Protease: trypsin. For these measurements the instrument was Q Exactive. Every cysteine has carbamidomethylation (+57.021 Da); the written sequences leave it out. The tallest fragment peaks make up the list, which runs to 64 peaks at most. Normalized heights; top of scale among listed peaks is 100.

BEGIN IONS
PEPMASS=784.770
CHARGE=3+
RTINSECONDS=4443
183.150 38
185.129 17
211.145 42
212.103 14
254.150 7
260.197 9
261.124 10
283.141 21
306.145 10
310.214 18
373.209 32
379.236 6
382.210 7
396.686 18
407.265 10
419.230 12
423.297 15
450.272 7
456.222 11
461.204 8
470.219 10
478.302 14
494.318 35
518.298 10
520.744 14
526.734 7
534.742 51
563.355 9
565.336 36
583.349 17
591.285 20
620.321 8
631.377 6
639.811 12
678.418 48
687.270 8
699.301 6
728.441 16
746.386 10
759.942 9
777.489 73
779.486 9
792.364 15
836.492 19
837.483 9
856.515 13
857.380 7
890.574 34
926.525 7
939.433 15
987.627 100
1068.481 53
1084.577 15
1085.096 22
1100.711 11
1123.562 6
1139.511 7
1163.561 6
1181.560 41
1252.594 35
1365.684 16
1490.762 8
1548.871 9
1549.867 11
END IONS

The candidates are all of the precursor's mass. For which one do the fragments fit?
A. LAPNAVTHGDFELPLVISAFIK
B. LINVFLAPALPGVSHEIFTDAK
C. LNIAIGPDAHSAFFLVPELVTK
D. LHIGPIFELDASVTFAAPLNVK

A
Series b and y, matched ions: 15 for A, 0 for B, 0 for C and 0 for D.

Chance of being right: 99%
Explained peaks: b2 (185.129), y2 (260.197), int. APN (283.141), int. SAF (306.145), int. PLV (310.214), int. PNAV (382.210), y3 (407.265), int. ISAF (419.230), int. LPLV (423.297), y4 (478.302), y9++ (494.318), y5 (565.336), int. PNAVTH (620.321), y6 (678.418), y7 (777.489), y8 (890.574), y9 (987.627), y10 (1100.711), b11 (1123.562), b12 (1252.594), b13 (1365.684), y14 (1548.871), y14 iso1 (1549.867)